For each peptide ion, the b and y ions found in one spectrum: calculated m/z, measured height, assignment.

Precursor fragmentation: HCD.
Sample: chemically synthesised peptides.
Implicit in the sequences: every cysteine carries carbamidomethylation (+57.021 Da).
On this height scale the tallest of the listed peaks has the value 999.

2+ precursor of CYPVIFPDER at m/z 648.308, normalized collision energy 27
972.515 999 = y8, 875.462 72 = y7, 776.394 300 = y6, 663.310 284 = y5, 633.307 33 = b5, 568.293 32 = y9++, 520.222 44 = b4, 516.241 126 = y4,
486.761 494 = y8++, 421.154 38 = b3, 324.101 217 = b2, 304.162 119 = y2, 175.119 32 = y1

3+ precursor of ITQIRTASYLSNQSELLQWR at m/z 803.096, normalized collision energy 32
1348.722 126 = b12, 1260.633 242 = y10, 1234.679 227 = b11, 1173.601 202 = y9, 1147.647 445 = b10, 1097.074 93 = y18++, 1059.558 231 = y8, 1034.563 831 = b9,
931.500 999 = y7, 871.500 351 = b8, 844.468 607 = y6, 784.468 103 = b7, 738.894 127 = b13++, 715.425 414 = y5, 674.865 84 = b12++, 602.341 528 = y4,
517.785 82 = b9++, 489.257 512 = y3, 361.198 414 = y2, 343.198 68 = b3, 215.139 179 = b2, 175.119 399 = y1

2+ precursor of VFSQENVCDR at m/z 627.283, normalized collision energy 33
1154.490 101 = y9, 1007.421 999 = y8, 920.389 191 = y7, 804.389 3 = b7, 792.331 489 = y6, 705.320 10 = b6, 663.288 387 = y5, 591.277 12 = b5,
577.748 34 = y9++, 549.245 163 = y4, 504.214 32 = y8++, 462.235 11 = b4, 460.698 33 = y7++, 450.177 363 = y3, 396.669 2 = y6++, 334.176 58 = b3,
332.148 4 = y5++, 290.146 79 = y2, 247.144 402 = b2, 175.119 231 = y1

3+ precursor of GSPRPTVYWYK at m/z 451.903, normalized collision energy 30
956.488 38 = y7, 659.319 183 = y4, 605.324 999 = y9++, 596.315 110 = b6, 556.798 35 = y8++, 496.255 176 = y3, 330.163 30 = y4++, 310.176 307 = y2,
147.113 487 = y1, 145.061 225 = b2